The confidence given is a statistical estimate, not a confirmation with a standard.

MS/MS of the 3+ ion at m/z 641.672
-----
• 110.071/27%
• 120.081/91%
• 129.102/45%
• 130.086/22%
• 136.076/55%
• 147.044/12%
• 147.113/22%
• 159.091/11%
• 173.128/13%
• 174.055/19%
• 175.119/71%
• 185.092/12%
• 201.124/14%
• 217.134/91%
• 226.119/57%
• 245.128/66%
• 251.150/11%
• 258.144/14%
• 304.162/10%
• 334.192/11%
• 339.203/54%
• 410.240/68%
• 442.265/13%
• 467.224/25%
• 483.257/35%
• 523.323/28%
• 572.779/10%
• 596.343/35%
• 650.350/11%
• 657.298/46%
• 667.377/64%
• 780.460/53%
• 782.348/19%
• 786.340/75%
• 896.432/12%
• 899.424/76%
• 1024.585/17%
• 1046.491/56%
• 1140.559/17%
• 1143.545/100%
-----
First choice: KEPQLAIPFIEW[Trp->Kynurenin]YER
Confidence: 0.90
Bonds covered: 12 of 14 | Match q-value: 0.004 | Precursor neutral mass: 1921.994 Da
Fragment annotation: {"imm. F": 120.081, "imm. Y": 136.076, "imm. W": 159.091, "y1": 175.119, "int(PF-28)": 217.134, "int(PQ)": 226.119, "int(PF)": 245.128, "b2": 258.144, "y2": 304.162, "b6^2+": 334.192, "int(PQL)": 339.203, "int(PQLA)": 410.240, "y3": 467.224, "b4": 483.257, "int(PQLAI)": 523.323, "b5": 596.343, "b6-17": 650.350, "y4": 657.298, "b6": 667.377, "b7": 780.460, "y5": 786.340, "y6": 899.424, "b9": 1024.585, "y7": 1046.491, "y8": 1143.545}

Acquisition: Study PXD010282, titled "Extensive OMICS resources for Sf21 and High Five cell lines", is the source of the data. Organisms in this study: Spodoptera frugiperda and Trichoplusia ni. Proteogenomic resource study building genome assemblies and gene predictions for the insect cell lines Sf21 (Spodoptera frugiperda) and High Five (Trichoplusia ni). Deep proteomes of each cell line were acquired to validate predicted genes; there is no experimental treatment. Sample conditions: strain: Sf21; material: cells; extract: tryptic peptides, high pH reversed-phase prefractionated; method: MaxQuant Andromeda peak list, HCD FTMS. Proteins were cut into peptides with trypsin. The software merged each recognised isotope cluster into one peak at charge 1.